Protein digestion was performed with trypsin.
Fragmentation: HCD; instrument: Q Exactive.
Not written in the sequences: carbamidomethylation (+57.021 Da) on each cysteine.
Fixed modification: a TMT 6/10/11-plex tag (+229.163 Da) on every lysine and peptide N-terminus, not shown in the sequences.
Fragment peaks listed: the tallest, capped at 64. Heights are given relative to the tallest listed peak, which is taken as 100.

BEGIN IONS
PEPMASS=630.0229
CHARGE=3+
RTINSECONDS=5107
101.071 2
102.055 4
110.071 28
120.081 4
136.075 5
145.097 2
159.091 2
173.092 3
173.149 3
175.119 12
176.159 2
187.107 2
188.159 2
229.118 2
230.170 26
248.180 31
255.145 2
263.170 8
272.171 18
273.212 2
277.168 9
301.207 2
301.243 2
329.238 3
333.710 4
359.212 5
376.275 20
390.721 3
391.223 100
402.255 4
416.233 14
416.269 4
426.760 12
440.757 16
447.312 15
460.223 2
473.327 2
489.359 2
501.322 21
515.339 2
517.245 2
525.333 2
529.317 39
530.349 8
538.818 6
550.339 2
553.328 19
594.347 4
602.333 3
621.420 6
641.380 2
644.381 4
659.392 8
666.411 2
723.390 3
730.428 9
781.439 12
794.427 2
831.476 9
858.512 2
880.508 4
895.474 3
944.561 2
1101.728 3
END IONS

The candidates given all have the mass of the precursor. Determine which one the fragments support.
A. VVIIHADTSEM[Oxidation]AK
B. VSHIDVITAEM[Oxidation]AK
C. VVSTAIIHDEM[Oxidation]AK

B - VSHIDVITAEM[Oxidation]AK.

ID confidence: firm, 99%
Ions assigned:
- 391.223: b5(2+)
- 110.071: imm H
- 230.170: whole tag
- 376.275: y1
- 553.328: b3
- 440.757: b6(2+)
- 447.312: y2
- 781.439: b5
- 831.476: y6-64
- 277.168: b3(2+)
- 730.428: y5-64
- 659.392: y4-64
- 530.349: y3-64
- 538.818: b8-18(2+)
- 333.710: b4(2+)
- 416.269: b2
- 594.347: y3
- 102.055: imm E
- 880.508: b6
- 173.092: internal TA
- 723.390: y4
- 329.238: b1
- 895.474: y6
- 525.333: a3
- 944.561: y7-64
- 666.411: b4
- 794.427: y5
- 145.097: internal TA-28
- 301.243: a1
- 229.118: internal ID